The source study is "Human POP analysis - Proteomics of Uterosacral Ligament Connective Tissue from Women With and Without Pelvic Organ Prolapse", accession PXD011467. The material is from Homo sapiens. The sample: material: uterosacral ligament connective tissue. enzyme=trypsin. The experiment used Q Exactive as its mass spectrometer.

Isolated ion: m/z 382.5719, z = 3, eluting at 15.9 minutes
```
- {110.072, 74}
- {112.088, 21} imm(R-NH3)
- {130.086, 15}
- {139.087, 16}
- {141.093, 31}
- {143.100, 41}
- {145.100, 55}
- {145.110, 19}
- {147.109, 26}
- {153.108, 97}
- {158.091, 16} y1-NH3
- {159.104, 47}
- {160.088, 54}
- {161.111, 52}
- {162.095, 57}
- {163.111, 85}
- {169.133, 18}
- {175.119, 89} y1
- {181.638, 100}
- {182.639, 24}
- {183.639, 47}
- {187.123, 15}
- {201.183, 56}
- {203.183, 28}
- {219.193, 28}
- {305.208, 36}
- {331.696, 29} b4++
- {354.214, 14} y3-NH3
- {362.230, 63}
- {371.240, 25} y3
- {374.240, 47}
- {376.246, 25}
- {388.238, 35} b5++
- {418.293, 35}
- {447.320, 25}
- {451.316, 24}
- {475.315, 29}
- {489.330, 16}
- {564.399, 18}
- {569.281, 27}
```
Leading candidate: [+304.2054]-RGGSLPVR
Probability: 85%
Not ruled out: something unlisted (15%)
PTMs: an iTRAQ 8-plex tag on the N-terminus
Theoretical neutral mass: 1144.6983 Da
Error: -3.9 ppm
Matched intensity: 15%
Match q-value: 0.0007
Source protein: Basement membrane-specific heparan sulfate proteoglycan core protein (HSPG2, P98160)
Position in protein: 2377-2384
Taxon: Homo sapiens
Neutral mass: 1144.694 Da
Order not fixed by the main ion series: R1-S4, P6-V7